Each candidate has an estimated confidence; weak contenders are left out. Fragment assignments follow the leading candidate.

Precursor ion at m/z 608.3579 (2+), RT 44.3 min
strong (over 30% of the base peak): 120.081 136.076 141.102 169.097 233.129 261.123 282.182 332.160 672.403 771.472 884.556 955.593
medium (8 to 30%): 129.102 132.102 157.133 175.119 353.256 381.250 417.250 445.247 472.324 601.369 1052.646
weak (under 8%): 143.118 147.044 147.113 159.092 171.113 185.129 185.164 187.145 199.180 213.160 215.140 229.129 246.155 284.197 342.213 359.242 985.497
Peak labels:
136.076 Y immonium
141.102 int. PA-CO
143.118 int. VA-CO
157.133 int. AL-CO
169.097 int. PA
171.113 int. VA
175.119 y1
185.129 int. AL
185.164 int. LV-CO
213.160 int. LV
229.129 y2-NH3
233.129 a2
246.155 y2
261.123 b2
282.182 int. PAL
284.197 int. ALV
332.160 b3
342.213 y3-NH3
359.242 y3
381.250 int. PALV
417.250 a4
445.247 b4
472.324 y4
601.369 y5
672.403 y6
771.472 y7
884.556 y8
955.593 y9
1052.646 y10
Peptide matches:
#1 YPALVAELLAR 99%
Modifications: none
Precursor error: -0.9 ppm
Intensity explained: 88%
Cleavages seen: 10 of 10
Organism: Gallus gallus
Stretches of unproven order: none

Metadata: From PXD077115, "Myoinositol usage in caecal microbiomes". The specimen is from Gallus gallus. Experimental condition: material: enrichment culture cell pellet from caecal digesta; treatment: 13C-labelled myo-inositol, 1 mM; dose: 1 mM; time: 8 hour incubation; medium: anaerobic minimal medium, 39 °C. Protein digestion was performed with trypsin. Precursors were fragmented using HCD; instrument: Q Exactive HF.